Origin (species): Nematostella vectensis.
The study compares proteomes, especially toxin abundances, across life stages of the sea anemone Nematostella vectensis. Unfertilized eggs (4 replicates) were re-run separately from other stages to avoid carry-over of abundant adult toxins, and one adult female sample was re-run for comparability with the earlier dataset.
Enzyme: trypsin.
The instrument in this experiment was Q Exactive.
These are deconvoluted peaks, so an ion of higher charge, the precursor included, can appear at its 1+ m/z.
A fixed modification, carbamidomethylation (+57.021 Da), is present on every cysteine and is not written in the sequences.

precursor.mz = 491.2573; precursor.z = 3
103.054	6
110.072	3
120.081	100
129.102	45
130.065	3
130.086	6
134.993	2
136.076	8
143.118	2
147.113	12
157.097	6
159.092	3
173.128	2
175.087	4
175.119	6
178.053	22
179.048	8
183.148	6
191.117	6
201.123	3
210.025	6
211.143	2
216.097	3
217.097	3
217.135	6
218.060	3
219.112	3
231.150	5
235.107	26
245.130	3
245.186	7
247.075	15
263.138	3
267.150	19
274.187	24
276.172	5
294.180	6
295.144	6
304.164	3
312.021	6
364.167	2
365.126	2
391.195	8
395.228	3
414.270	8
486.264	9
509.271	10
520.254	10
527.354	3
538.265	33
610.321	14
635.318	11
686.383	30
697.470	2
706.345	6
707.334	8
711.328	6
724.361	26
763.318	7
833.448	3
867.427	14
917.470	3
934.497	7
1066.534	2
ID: DFKFPLNTNTFK
Confidence in the match: 99%
Precursor error: -0.4 ppm
Bonds covered: 9 of 11
Ions assigned:
  147.113 y1
  294.180 y2
  395.228 y3
  509.271 y4
  610.321 y5
  724.361 y6
  934.497 y8
  391.195 b3
  538.265 b4
  635.318 b5
  129.102 y1-18
  130.086 y1-17
  276.172 y2-18
  706.345 y6-18
  707.334 y6-17
  917.470 y8-17
  520.254 b4-18
  235.107 a2
  183.148 int(PL-28)
  211.143 int(PL)
  216.097 int(NT)
  217.135 int(FP-28)
  245.130 int(FP)
  120.081 immonium F